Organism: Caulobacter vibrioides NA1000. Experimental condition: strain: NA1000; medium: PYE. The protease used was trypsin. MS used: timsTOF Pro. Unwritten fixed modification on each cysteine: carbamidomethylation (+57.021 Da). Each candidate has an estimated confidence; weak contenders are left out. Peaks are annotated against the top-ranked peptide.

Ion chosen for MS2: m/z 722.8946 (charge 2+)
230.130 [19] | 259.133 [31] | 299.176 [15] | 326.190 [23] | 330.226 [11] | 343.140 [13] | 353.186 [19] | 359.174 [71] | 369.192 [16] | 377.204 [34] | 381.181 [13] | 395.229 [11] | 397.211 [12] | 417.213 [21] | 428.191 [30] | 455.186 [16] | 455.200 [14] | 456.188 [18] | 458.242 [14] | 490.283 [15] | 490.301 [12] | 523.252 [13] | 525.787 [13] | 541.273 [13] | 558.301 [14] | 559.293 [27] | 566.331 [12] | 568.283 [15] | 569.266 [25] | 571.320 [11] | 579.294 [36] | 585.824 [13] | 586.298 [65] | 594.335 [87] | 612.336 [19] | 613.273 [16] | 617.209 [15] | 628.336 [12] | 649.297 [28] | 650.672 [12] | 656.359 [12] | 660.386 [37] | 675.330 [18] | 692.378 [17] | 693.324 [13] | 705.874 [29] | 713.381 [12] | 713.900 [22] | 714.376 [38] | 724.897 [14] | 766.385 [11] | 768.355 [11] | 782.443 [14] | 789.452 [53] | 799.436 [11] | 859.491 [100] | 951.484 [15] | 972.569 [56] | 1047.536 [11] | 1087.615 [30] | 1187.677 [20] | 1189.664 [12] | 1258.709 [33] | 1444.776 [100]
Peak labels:
230.130 a2
259.133 y2-NH3
359.174 b3
377.204 y3
455.200 b4-H2O
456.188 b4-NH3
490.283 y4
558.301 a5
568.283 b5-H2O
569.266 b5-NH3
585.824 y11-NH3^2
586.298 b5
594.335 y11^2
660.386 y6
713.900 precursor-H2O^2
714.376 precursor-NH3^2
768.355 b7-NH3
859.491 y8
972.569 y9
1187.677 y11
1258.709 y12
1444.776 precursor
What it could be:
1. WATNLAQGLITQ[Deamidated]K - probable, 95%
Elemental formula: C65H105N17O20 | Monoisotopic mass: 1443.7722 Da | Explained intensity: 54% | Bonds covered: 8 of 12 | Organism: Caulobacter vibrioides | Measured neutral mass: 1443.775 Da | Residues the ladder does not order: A6-Q7, G8-L9, T11-K13